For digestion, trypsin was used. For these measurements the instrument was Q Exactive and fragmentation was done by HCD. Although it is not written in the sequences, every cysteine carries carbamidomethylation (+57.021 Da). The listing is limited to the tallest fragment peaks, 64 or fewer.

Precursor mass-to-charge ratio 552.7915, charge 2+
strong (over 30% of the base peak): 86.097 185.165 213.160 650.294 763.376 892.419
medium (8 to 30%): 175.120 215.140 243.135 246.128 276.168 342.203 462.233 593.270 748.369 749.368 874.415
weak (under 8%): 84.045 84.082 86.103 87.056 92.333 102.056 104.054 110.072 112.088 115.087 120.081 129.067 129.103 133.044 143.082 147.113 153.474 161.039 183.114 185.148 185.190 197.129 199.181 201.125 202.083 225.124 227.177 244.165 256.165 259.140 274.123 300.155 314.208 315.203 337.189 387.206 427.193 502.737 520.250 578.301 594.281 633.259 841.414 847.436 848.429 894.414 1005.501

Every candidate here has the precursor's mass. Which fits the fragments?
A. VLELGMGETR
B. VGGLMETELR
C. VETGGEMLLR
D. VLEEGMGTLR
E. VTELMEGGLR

A, which is VLELGMGETR. The number of matched b and y ions is 10 for A, 2 for B, 2 for C, 6 for D and 3 for E.

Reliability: very high
Fragment annotation:
- y1 +R, 175.120
- y2 +T, 276.168
- y4 +GE, 462.233
- y5 +M, 593.270
- y6 +G, 650.294
- y7 +L, 763.376
- y8 +E, 892.419
- y9 +L, 1005.501
- b2 +VL, 213.160
- b3 +E, 342.203
- y2-17, 259.140
- y6-17, 633.259
- y8-18, 874.415
- a2, 185.165
- a3, 314.208
- int(LE-28), 215.140
- int(LE-18), 225.124
- int(LE), 243.135
- int(ELG), 300.155
- imm. E-18, 84.045
- imm. L/I, 86.097
- imm. E, 102.056
- imm. M, 104.054
- imm. R-17, 112.088